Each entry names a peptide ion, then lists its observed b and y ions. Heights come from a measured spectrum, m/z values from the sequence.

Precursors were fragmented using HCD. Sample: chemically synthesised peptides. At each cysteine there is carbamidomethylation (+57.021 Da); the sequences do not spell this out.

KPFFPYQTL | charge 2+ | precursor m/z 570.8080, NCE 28
132.102 <28> = y1
226.155 <12> = b2
233.150 <85> = y2
309.176 <18> = b5^2
361.208 <5> = y3
373.223 <15> = b3
390.708 <4> = b6^2
454.737 <14> = b7^2
505.261 <18> = b8^2
520.292 <67> = b4
524.271 <1> = y4
617.345 <19> = b5
621.324 <17> = y5
768.393 <4> = y6
780.408 <71> = b6
908.466 <100> = b7
1009.514 <25> = b8

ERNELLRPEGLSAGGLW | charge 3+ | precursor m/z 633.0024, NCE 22
205.097 <31> = y1
286.151 <1> = b2
318.181 <5> = y2
375.203 <1> = y3
432.224 <1> = y4
456.257 <1> = b7^2
503.261 <1> = y5
529.237 <1> = b4
569.304 <1> = b9^2
590.293 <1> = y6
654.357 <2> = b11^2
697.873 <2> = b12^2
733.392 <4> = b13^2
761.902 <6> = b14^2
790.413 <37> = b15^2
846.955 <100> = b16^2

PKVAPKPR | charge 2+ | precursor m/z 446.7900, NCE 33
175.119 <9> = y1
226.155 <48> = b2
249.163 <5> = y4^2
272.172 <7> = y2
284.682 <3> = y5^2
325.223 <24> = b3
334.216 <6> = y6^2
396.261 <11> = b4
398.264 <28> = y7^2
400.267 <3> = y3
497.319 <54> = y4
568.357 <64> = y5
667.425 <100> = y6
795.520 <13> = y7

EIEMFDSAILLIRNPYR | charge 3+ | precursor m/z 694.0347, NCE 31
175.119 <15> = y1
243.134 <11> = b2
372.177 <9> = b3
435.235 <3> = y3
466.277 <2> = y7^2
522.819 <3> = y8^2
549.278 <5> = y4
579.361 <8> = y9^2
614.880 <8> = y10^2
658.396 <52> = y11^2
715.909 <66> = y12^2
789.444 <100> = y13^2
818.463 <2> = y6
854.964 <58> = y14^2
919.485 <65> = y15^2
976.027 <2> = y16^2

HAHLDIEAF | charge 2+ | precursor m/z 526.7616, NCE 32
166.086 <100> = y1
209.103 <8> = b2
237.123 <43> = y2
287.640 <72> = b5^2
344.182 <29> = b6^2
346.162 <10> = b3
408.704 <76> = b7^2
444.222 <15> = b8^2
459.246 <11> = b4
574.273 <81> = b5
687.357 <34> = b6
816.400 <48> = b7
887.437 <21> = b8

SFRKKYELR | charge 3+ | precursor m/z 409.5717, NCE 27
175.119 <16> = y1
235.108 <2> = b2
260.156 <1> = b4^2
288.203 <39> = y2
290.658 <9> = y4^2
324.203 <70> = b5^2
354.706 <11> = y5^2
391.209 <8> = b3
405.735 <30> = b6^2
417.246 <51> = y3
418.753 <3> = y6^2
470.256 <14> = b7^2
496.804 <23> = y7^2
519.304 <31> = b4
526.798 <7> = b8^2
570.338 <24> = y8^2
580.309 <100> = y4
647.399 <15> = b5
708.404 <9> = y5
836.499 <1> = y6

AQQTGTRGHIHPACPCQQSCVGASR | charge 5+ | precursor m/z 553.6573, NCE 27
175.119 <8> = y1
200.103 <22> = b2
325.158 <10> = y6^2
333.188 <9> = y3
368.674 <12> = y7^2
390.210 <100> = y4
489.278 <58> = y5
496.733 <7> = y9^2
505.913 <39> = b14^3
538.264 <11> = b15^3
591.607 <11> = b16^3
594.305 <19> = b11^2
625.274 <10> = y11^2
634.293 <24> = b17^3
649.309 <48> = y6
676.979 <18> = b18^3
705.990 <14> = b19^3
736.341 <57> = y7
758.365 <37> = b14^2
886.907 <14> = b16^2
950.936 <13> = b17^2

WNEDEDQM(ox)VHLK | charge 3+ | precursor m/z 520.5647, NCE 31
147.113 <100> = y1
260.197 <71> = y2
301.130 <29> = b2
386.213 <10> = y6^2
397.256 <99> = y3
443.726 <26> = y7^2
496.324 <66> = y4
508.247 <11> = y8^2
565.761 <16> = y9^2
630.282 <29> = y10^2
643.360 <72> = y5
687.304 <36> = y11^2
771.418 <29> = y6
789.269 <10> = b6
886.445 <33> = y7
1015.488 <27> = y8
1130.515 <37> = y9

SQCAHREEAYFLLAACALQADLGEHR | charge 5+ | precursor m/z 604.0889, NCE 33
175.119 <18> = y1
216.098 <6> = b2
306.167 <3> = y5^2
312.178 <12> = y2
399.199 <3> = y7^2
423.872 <4> = y11^3
441.220 <4> = y3
463.228 <9> = y8^2
498.242 <25> = y4
499.709 <10> = b8^2
519.770 <8> = y9^2
535.228 <51> = b9^2
555.289 <14> = y10^2
611.326 <25> = y5
616.759 <82> = b10^2
635.304 <16> = y11^2
670.822 <14> = y12^2
690.294 <100> = b11^2
706.341 <15> = y13^2
726.353 <23> = y6
746.836 <55> = b12^2
762.883 <6> = y14^2
797.390 <38> = y7
803.378 <18> = b13^2
838.896 <4> = b14^2
925.449 <25> = y8
1038.533 <12> = y9
1109.570 <10> = y10
1232.511 <5> = b10

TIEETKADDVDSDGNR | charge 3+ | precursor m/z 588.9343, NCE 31
175.119 <4> = y1
215.139 <27> = b2
344.182 <4> = b3
346.183 <10> = y3
461.210 <6> = y4
548.242 <18> = y5
596.265 <5> = y11^2
646.789 <14> = y12^2
663.269 <19> = y6
711.311 <17> = y13^2
762.338 <4> = y7
775.832 <100> = y14^2
992.392 <8> = y9
1003.458 <12> = b9
1063.429 <12> = y10

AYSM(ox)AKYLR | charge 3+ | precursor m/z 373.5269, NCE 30
175.119 <31> = y1
235.108 <6> = b2
288.203 <15> = y2
290.184 <4> = y4^2
325.703 <15> = y5^2
399.221 <20> = y6^2
442.737 <77> = y7^2
451.266 <55> = y3
524.268 <10> = y8^2
579.361 <45> = y4
650.398 <100> = y5
797.434 <6> = y6
884.466 <5> = y7

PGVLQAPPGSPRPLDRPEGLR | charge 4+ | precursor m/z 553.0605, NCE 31
155.081 <42> = b2
175.119 <7> = y1
254.150 <38> = b3
345.224 <3> = y3
364.214 <11> = y6^2
367.234 <10> = b4
495.293 <5> = b5
516.286 <10> = y14^3
526.796 <2> = y9^2
548.637 <100> = y15^3
566.330 <5> = b6
571.320 <5> = y5
572.316 <60> = y16^3
615.003 <38> = y17^3
622.339 <2> = b18^3
641.346 <4> = b19^3
652.697 <42> = y18^3
653.373 <21> = y11^2
685.720 <5> = y19^3
704.727 <10> = y20^3
725.400 <2> = y13^2
727.421 <4> = y6
773.926 <12> = y14^2
822.452 <23> = y15^2
857.971 <10> = y16^2
922.000 <2> = y17^2

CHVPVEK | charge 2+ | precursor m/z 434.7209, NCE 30
147.113 <50> = y1
276.155 <35> = y2
298.097 <100> = b2
354.706 <34> = y6^2
375.224 <3> = y3
397.165 <100> = b3
472.277 <86> = y4
494.218 <4> = b4
571.345 <57> = y5
593.286 <18> = b5
722.329 <10> = b6